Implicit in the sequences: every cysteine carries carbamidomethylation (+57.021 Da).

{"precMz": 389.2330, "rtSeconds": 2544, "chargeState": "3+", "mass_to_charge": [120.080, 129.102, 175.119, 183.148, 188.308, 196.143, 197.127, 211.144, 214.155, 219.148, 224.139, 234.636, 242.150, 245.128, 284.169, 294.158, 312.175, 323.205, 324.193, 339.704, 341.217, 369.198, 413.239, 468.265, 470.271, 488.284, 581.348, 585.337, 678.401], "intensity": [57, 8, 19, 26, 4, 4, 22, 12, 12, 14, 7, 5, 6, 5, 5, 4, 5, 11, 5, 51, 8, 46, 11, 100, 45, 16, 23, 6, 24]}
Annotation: 175.119 = y1 +R; 312.175 = y2 +H; 369.198 = y3 +G; 468.265 = y4 +V; 234.636 = y4²⁺; 581.348 = y5 +I; 678.401 = y6 +P; 339.704 = y6²⁺; 413.239 = y7²⁺ +F; 242.150 = b2 +QL; 341.217 = b3 +V; 488.284 = b4 +F; 585.337 = b5 +P; 224.139 = b2-H2O; 323.205 = b3-H2O; 324.193 = b3-NH3; 470.271 = b4-H2O; 214.155 = a2; 183.148 = internal PI-CO; 211.144 = internal PI; 245.128 = internal FP; 120.080 = immonium F
Best match: QLVFPIVGHR - 99%
Molecular formula: C55H88N16O12 | Monoisotopic mass: 1164.6768 Da | Precursor mass error: +0.3 ppm | Matched intensity: 89% | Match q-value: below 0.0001 | From protein: Helicase ARIP4 (rad-54.l2, Q18241) | Residues: 1197-1206 | Taxon: Caenorhabditis elegans | Neutral mass: 1164.677 Da | Residues the ladder does not order: Q1-L2

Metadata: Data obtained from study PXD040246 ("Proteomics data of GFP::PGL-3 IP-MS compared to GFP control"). The analysed material came from Caenorhabditis elegans. Recorded for this sample: material: embryos; treatment: heat stress (26 °C); extract: GFP-Trap immunoprecipitation. Proteolytic enzyme: trypsin. The instrument was Orbitrap Exploris 480, and the fragmentation method was HCD.